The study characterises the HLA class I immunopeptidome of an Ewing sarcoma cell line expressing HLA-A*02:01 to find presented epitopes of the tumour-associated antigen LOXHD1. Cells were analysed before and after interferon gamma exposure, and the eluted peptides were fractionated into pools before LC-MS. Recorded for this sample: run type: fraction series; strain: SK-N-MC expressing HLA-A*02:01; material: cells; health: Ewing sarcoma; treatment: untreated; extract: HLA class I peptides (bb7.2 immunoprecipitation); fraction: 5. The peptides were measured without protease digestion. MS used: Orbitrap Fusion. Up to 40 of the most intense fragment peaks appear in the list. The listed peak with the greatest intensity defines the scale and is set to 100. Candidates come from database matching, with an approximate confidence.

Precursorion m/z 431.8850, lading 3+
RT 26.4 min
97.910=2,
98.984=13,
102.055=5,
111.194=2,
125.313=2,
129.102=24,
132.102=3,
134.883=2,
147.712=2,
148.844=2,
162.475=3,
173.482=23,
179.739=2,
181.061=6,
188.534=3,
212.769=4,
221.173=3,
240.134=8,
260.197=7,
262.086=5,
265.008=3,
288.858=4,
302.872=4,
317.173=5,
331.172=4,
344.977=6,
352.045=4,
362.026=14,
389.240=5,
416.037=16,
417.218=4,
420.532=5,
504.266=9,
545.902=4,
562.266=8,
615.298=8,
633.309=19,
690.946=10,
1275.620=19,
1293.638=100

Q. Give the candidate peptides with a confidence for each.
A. {"NM[+15.9949]KATVEDEKL": 0.99}

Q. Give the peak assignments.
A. 132.102 [y1 +L]; 260.197 [y2 +K]; 389.240 [y3 +E]; 504.266 [y4 +D]; 633.309 [y5 +E]; 417.218 [y7^2+ +TV]; 262.086 [b2 +NM[+15.9949]]; 562.266 [b5 +KAT]; 331.172 [b6^2+ +V]; 615.298 [y5-H2O]; 1293.638 [parent]; 102.055 [imm E]